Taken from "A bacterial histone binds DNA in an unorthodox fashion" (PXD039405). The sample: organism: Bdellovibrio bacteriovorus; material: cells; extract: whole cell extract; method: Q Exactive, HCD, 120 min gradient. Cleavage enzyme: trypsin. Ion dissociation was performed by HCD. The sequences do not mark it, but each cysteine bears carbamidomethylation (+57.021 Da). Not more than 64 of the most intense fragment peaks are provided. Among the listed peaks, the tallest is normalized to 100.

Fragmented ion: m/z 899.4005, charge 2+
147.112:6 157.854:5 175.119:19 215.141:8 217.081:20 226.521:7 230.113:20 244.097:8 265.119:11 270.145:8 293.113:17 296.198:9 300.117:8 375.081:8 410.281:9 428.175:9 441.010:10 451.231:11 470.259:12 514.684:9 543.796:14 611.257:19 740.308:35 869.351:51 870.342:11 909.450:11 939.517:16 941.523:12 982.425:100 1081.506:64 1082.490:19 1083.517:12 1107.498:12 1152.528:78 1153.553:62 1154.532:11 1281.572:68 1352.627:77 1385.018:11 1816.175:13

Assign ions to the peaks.
y_1+ at 175.119, b_2+ at 217.081, int(TQ) at 230.113, b_3-H2O+ at 300.117, b_4-H2O+ at 428.175, y_3+ at 451.231, y_4+ at 611.257, y_5+ at 740.308, y_6+ at 869.351, y_7+ at 982.425, y_8+ at 1081.506, y_9+ at 1152.528, y_10+ at 1281.572, y_11+ at 1352.627

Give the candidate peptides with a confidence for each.
- TDTQAEAVIEECFER 99%

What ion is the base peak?
The ion at m/z 982.425 is y_7+, corresponding to the last 7 residues (IEECFER), charge 1+.